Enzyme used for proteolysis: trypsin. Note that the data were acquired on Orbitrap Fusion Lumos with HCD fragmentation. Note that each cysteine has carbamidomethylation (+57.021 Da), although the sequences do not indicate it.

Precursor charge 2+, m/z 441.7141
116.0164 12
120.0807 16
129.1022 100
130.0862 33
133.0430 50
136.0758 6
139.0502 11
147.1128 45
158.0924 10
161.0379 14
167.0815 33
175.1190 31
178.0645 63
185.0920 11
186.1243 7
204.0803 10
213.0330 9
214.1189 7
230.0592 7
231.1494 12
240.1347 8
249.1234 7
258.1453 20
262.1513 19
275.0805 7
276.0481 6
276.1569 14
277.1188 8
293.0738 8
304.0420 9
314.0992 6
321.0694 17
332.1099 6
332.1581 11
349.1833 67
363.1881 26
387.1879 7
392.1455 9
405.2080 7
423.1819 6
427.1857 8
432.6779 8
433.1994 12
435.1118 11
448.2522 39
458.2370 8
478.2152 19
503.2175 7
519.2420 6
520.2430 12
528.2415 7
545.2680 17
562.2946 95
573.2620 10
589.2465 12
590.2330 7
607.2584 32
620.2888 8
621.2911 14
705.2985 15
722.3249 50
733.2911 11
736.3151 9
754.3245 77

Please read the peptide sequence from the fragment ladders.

Precursor record: m/z 441.7141 | charge 2+ | neutral mass 881.414 Da.

y ions in order from the C-terminus, measured from water plus a proton (19.018):
y1 147.1128: +128.0950 = K
y2 276.1569: +129.0441 = E
y3 363.1881: +87.0312 = S
y4 478.2152: +115.0271 = D
y5 607.2584: +129.0432 = E
y6 754.3245: +147.0661 = F
Spacing between the final y ion and MH+: 128.10 = K

Beginning at a proton (1.007), read the b ions from the N-terminus:
b(n) 520.2430: +519.2357 = unidentified residues
b(n) 736.3151: +216.0721 = possibly D + T, or E + S
Difference between MH+ less water and the last b ion: 128.10 = K

Matched to KFEDSEK, 881.413 Da calc.

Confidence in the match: 99%
Fragment annotation: 147.1128 = y1; 276.1569 = y2; 363.1881 = y3; 478.2152 = y4; 607.2584 = y5; 754.3245 = y6; 520.2430 = b4; 736.3151 = b6; 129.1022 = y1-H2O; 130.0862 = y1-NH3; 258.1453 = y2-H2O; 589.2465 = y5-H2O; 590.2330 = y5-NH3; 503.2175 = b4-NH3; 433.1994 = prec-NH3^2; 314.0992 = int. EDS-H2O; 332.1099 = int. EDS; 392.1455 = int. FED; 120.0807 = imm. F
Likely co-fragmented peptide: CCNVSSR [z=2] - 175.1190 = y1; 262.1513 = y2; 321.0694 = b2; 349.1833 = y3; 435.1118 = b3; 448.2522 = y4; 562.2946 = y5; 722.3249 = y6